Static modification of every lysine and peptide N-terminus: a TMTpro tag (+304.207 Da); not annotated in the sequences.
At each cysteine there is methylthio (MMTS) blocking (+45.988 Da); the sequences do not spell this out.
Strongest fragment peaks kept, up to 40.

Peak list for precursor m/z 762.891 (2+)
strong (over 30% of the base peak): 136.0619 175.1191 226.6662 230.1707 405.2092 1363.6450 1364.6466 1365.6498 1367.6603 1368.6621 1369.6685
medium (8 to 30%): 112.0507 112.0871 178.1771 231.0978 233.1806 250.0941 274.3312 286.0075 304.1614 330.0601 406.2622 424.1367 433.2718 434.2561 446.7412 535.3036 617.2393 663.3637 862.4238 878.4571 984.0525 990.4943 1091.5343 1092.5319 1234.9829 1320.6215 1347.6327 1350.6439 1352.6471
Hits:
#1 ETQSQLETER (confidence 99%)
Modified residues: only the fixed ones
Bonds covered: 7 of 9
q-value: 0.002
Protein: Desmoplakin (DSP, P15924)
Protein's organism: Homo sapiens
Neutral mass: 1523.767 Da
Residues whose order the peaks leave open: S4-Q5, L6-E7
Ions assigned:
175.1191,y1
304.1614,y2
405.2092,y3
862.4238,y7
990.4943,y8
1091.5343,y9
434.2561,b1
535.3036,b2
663.3637,b3
878.4571,b5
406.2622,a1
112.0871,imm(R-NH3)
1092.5319,y9 iso1

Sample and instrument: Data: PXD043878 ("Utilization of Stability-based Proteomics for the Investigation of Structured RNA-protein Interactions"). Biological source: Homo sapiens. Sample conditions: strain: LNCaP; material: nuclear lysate. Proteins were cut into peptides with trypsin. Spectra were acquired by HCD fragmentation; the instrument was Orbitrap Exploris 480.